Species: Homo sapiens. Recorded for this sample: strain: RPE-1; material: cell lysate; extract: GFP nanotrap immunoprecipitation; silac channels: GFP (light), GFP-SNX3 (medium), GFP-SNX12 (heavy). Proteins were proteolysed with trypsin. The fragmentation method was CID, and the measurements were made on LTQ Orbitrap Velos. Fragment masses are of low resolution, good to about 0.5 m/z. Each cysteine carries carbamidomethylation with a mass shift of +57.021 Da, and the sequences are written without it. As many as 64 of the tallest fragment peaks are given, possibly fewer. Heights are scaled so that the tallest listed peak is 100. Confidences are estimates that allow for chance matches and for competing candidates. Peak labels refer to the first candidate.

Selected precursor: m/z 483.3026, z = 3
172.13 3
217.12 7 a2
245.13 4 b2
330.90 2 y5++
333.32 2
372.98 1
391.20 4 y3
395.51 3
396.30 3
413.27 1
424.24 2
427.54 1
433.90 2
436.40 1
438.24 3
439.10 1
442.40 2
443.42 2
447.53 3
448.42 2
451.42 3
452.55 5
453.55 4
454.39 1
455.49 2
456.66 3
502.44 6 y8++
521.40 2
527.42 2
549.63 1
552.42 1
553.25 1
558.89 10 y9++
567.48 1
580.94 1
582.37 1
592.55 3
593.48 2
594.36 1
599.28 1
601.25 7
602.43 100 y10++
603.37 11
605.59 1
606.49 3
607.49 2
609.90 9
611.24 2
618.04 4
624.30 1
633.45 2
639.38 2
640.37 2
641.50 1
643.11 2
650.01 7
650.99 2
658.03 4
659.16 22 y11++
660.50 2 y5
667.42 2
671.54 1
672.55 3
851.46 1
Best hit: MLSLVLMHK[+4.0251]PLR[+6.0201] (confidence 0.99)
Elemental formula: C59[13C]6H112[2H]4N18O14S2 | Mass error: +3.3 ppm | Share of listed intensity explained: 53% | Cleavages seen: 6 of 11 | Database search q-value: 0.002 | From protein: Serine/threonine-protein kinase mTOR (MTOR, P42345) | Protein positions: 542-553 | Organism: Homo sapiens | Measured neutral mass: 1446.886 Da | Stretches of unproven order: V5-M7, H8-K9, P10-R12